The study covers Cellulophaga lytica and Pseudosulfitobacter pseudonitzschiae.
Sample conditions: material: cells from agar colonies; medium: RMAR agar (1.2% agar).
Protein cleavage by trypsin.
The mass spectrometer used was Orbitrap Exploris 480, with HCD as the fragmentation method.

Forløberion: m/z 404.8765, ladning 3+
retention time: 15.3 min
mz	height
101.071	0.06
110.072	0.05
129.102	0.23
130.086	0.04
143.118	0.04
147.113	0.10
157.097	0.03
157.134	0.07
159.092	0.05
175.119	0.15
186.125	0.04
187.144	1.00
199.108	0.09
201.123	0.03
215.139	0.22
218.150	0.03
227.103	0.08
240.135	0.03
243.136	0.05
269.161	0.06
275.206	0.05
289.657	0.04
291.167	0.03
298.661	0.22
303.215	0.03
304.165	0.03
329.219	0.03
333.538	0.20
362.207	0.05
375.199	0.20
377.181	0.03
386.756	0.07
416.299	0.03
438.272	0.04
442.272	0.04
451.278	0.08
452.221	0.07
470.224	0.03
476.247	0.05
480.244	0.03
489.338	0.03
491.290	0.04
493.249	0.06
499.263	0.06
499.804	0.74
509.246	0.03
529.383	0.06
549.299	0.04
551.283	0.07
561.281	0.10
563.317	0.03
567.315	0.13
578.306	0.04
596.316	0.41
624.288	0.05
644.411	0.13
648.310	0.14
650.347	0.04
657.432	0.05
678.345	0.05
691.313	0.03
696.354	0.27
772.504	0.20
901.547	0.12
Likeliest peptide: DKHAISWAER (90%)
Mods: none
Elemental formula: C53H81N17O16
Calculated mass: 1211.6047 Da
Mass error: +2.4 ppm
Source protein: Small ribosomal subunit protein bS6 (rpsF, F0RHN7)
Residues: 94-103
Neutral mass: 1211.608 Da
Termini: one end was not made by the enzyme
Stretches of unproven order: K2-A4
Matched peaks: y1 +R (175.12) | y2 +E (304.17) | y3 +A (375.20) | y4 +W (561.28) | y5 +S (648.31) | y9^2 (549.30) | b4 (452.22) | y8-H2O^2 (476.25) | b2-NH3 (227.10) | immonium H (110.07) | immonium W (159.09)